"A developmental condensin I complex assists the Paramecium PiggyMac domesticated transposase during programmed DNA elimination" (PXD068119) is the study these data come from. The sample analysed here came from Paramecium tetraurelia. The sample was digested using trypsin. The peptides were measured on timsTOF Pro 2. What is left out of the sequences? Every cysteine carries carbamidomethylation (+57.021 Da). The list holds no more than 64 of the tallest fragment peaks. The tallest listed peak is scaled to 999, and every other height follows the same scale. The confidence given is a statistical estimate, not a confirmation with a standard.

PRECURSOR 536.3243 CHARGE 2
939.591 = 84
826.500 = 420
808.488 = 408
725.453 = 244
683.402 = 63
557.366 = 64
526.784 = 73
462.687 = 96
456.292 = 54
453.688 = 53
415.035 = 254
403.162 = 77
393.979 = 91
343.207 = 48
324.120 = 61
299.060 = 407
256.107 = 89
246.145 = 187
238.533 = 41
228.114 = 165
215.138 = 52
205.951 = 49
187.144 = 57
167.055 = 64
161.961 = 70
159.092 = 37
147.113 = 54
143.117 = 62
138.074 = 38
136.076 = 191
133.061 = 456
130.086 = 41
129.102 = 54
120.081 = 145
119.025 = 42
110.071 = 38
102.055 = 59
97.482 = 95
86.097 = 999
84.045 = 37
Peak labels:
133.061	y1+ +N
246.145	y2+ +I
826.500	b7+
939.591	b8+ +I
808.488	b7-H2O+
187.144	LT-CO internal
215.138	LT internal
84.045	imm(E-H2O)
86.097	imm(L/I)
102.055	imm(E)
Assignment: KIILTEQIN
Match confidence: medium, 75%
Other candidates: other - very low, 25%